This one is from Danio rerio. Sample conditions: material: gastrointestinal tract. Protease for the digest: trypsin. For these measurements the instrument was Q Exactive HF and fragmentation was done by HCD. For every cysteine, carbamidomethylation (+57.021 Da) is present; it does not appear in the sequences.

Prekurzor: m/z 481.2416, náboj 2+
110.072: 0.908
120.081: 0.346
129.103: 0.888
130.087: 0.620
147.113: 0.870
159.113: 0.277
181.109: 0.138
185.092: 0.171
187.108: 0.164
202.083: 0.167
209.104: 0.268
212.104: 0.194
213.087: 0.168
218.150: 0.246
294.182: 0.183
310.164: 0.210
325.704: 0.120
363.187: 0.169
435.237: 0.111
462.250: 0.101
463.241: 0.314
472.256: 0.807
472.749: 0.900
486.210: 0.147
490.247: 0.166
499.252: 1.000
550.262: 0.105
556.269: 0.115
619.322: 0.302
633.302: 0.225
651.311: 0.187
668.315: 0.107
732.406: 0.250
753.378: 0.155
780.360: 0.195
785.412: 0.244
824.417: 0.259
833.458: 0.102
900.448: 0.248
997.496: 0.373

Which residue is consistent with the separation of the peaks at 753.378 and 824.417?
Measured gap 71.039 versus residue mass 71.037: a match to alanine (A).

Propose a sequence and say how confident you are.
HANYLSEK (confident)

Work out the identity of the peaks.
110.072 Imm-H | 129.103 y1-H2O | 130.087 y1-NH3 | 147.113 y1 | 181.109 a2 | 209.104 b2 | 363.187 y3 | 486.210 b4 | 668.315 b6-H2O | 753.378 y6 | 824.417 y7

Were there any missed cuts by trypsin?
Missed cleavages: none.

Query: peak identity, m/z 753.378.
m/z 753.378, ion y6, the last 6 residues (NYLSEK), charge 1+.